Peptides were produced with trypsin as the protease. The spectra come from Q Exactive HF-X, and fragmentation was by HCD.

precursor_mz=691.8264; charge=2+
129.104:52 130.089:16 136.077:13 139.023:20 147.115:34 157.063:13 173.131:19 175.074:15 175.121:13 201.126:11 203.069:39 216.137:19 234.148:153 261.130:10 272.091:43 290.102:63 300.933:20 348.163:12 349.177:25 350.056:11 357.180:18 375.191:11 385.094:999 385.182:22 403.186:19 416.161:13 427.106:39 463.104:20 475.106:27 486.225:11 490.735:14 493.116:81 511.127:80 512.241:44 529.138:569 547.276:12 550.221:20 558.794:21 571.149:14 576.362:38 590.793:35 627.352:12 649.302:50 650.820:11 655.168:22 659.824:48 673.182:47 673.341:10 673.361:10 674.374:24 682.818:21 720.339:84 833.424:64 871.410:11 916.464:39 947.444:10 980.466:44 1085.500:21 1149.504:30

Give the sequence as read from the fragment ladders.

The precursor m/z of 691.8264 at charge 2+ translates to a neutral mass of 1381.638 Da.

y ladder from the C-terminus, baseline water + proton = 19.018:
y1 147.115: +128.097 = K
y2 234.148: +87.033 = S
y3 349.177: +115.029 = D
y4 512.241: +163.064 = Y
y5 649.302: +137.061 = H
y6 720.339: +71.037 = A
y7 833.424: +113.085 = L/I
y8 980.466: +147.042 = M(+15.99)
Last y ion to MH+: 402.18 = an unresolved gap

The b series is read from the N-terminus and starts from a proton (1.007):
b2 203.069: +202.062 = perhaps A + M, or D + S (order unknown)
b3 290.102: +87.033 = S
b4 403.186: +113.084 = L/I
b5 550.221: +147.035 = M(+15.99)
b(n) 871.410: +321.189 = an unresolved gap
b(n) 1149.504: +278.094 = perhaps D + Y, or F + M, or M + M(+15.99) (order unknown)
Interval from the last b ion to the full peptide (MH+ less H2O): 215.13 = perhaps K + S (order unknown)

Combined: {202.062}SLM(+15.99)LAHYDSK. These steps give only the mass of each gap. L stands for leucine or isoleucine, which have the same mass.

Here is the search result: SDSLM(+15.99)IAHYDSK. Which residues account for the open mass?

202.062: SD, 202.059 by calculation
Whole peptide: calculated 1381.618 Da, measured 1381.638.

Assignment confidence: 99%
Ion assignments: 129.104 [y1-18], 130.089 [y1-17], 136.077 [imm Y], 147.115 [y1], 175.074 [a2], 203.069 [b2], 216.137 [y2-18], 234.148 [y2], 272.091 [b3-18], 290.102 [b3], 348.163 [int SLM(+15.99)], 349.177 [y3], 375.191 [a4], 403.186 [b4], 416.161 [int HYD], 486.225 [b5-64], 490.735 [y8^2], 512.241 [y4], 547.276 [y9^2], 550.221 [b5], 558.794 [y10-64^2], 590.793 [y10^2], 649.302 [y5], 659.824 [parent-64^2], 682.818 [parent-18^2], 720.339 [y6], 833.424 [y7], 871.410 [b8], 916.464 [y8-64], 980.466 [y8], 1085.500 [b10-64], 1149.504 [b10]